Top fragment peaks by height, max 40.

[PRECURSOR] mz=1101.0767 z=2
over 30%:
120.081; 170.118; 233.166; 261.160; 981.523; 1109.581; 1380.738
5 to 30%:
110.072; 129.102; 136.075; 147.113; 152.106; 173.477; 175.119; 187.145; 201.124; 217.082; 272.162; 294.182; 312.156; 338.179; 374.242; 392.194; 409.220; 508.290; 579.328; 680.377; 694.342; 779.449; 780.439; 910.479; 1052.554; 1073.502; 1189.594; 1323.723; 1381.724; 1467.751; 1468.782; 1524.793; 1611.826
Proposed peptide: FLLSESGSGK[hydroxyisobutyryl]GAAMVTAVAYR
How sure: very likely
Also possible: nothing close
Modifications: hydroxyisobutyrylation on K10
Precursor mass error: +8.6 ppm
Matched intensity: 78%
Cleavages seen: 18 of 20
Source protein: Hexokinase-1 (Hk1, P17710)
Measured neutral mass: 2200.139 Da
Residues whose order the peaks leave open: F1-L2, S4-E5
Explained peaks: 175.119: y1, 338.179: y2, 409.220: y3, 508.290: y4, 579.328: y5, 680.377: y6, 779.449: y7, 910.479: y8, 981.523: y9, 1052.554: y10, 1109.581: y11, 1323.723: y12, 1380.738: y13, 1467.751: y14, 1524.793: y15, 1611.826: y16, 261.160: b2, 374.242: b3, 392.194: y3-NH3, 233.166: a2, 201.124: int. LS, 217.082: int. SE, 272.162: int. GK[hydroxyisobutyryl], 120.081: imm(F), 136.075: imm(Y)

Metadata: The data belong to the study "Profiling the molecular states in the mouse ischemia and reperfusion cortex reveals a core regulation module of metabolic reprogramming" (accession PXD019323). Species of origin: Mus musculus. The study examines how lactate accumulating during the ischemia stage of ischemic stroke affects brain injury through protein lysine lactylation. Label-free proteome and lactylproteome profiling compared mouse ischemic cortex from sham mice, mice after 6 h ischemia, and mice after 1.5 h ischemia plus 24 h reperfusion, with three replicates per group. For digestion, trypsin was used. Peptides were fragmented with HCD and the spectra were recorded on Q Exactive Plus.